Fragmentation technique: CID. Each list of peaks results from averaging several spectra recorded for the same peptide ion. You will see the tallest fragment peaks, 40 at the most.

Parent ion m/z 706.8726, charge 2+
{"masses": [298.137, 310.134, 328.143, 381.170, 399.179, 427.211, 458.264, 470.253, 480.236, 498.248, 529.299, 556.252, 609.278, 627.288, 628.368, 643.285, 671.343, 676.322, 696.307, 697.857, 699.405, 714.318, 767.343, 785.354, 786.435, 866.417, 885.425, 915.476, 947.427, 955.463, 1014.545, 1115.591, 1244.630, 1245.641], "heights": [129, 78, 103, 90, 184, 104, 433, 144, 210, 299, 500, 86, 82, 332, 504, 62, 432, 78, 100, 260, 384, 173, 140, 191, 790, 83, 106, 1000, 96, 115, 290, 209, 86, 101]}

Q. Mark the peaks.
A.
mz,ion
298.137,b3
310.134,internal PET-H2O
328.143,internal PET
381.170,b4-H2O
399.179,b4
427.211,internal PETV
458.264,y4
470.253,a5
480.236,b5-H2O
498.248,b5
529.299,y5
556.252,internal PETVE
609.278,b6-H2O
627.288,b6
628.368,y6
643.285,internal PETVES
671.343,y13²⁺
696.307,b7-H2O
697.857,parent-H2O²⁺
699.405,y7
714.318,b7
767.343,b8-H2O
785.354,b8
786.435,y8
866.417,b9-H2O
915.476,y9
955.463,b10
1014.545,y10
1115.591,y11
1244.630,y12
1245.641,y12+i

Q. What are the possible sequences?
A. APETVESAVAPVSR (secure, 99%)

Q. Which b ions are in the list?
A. b3, b4, b5, b6, b7, b8 and b10.

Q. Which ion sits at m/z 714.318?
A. The ion at m/z 714.318 is b7, corresponding to the first 7 residues (APETVES), charge 1+.

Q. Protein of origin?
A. NADPH HC-toxin reductase 1 (Hm1, O49163), residues 219 to 232.